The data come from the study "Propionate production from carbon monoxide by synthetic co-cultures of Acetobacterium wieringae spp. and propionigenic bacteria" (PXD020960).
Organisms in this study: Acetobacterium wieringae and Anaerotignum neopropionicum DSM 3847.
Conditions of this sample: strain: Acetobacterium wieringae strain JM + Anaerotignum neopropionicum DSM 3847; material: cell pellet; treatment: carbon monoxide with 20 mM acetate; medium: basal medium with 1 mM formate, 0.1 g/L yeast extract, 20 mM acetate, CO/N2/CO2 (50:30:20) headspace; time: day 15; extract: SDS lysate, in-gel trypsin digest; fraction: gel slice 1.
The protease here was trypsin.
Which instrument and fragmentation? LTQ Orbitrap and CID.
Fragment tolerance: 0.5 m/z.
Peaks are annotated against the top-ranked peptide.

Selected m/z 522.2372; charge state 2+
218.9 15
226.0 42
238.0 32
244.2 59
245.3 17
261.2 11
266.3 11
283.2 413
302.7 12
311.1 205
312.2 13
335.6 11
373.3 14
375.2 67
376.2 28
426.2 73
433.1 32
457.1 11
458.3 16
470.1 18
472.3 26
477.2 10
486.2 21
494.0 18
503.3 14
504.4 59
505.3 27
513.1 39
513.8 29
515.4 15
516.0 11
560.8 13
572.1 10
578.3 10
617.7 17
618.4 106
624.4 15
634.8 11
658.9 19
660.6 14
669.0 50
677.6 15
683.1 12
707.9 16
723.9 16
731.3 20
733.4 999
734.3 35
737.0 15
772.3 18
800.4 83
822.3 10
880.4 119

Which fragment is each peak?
{"y_2+": 244.2, "y_3+": 375.2, "y_5+": 618.4, "y_6+": 733.4, "y_7+": 880.4, "b_2+": 311.1, "b_3+": 426.2, "b_6+": 800.4, "a_2+": 283.2, "precursor-H2O++": 513.1, "y_6+ M+1": 734.3}

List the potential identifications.
- YFDGWMPK (confidence 0.99)

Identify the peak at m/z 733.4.
Peak m/z 733.4 -> y_6+: the last 6 residues (DGWMPK), charge 1+.

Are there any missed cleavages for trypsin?
None were missed.

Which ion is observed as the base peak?
The ion at m/z 733.4 is y_6+, corresponding to the last 6 residues (DGWMPK), charge 1+.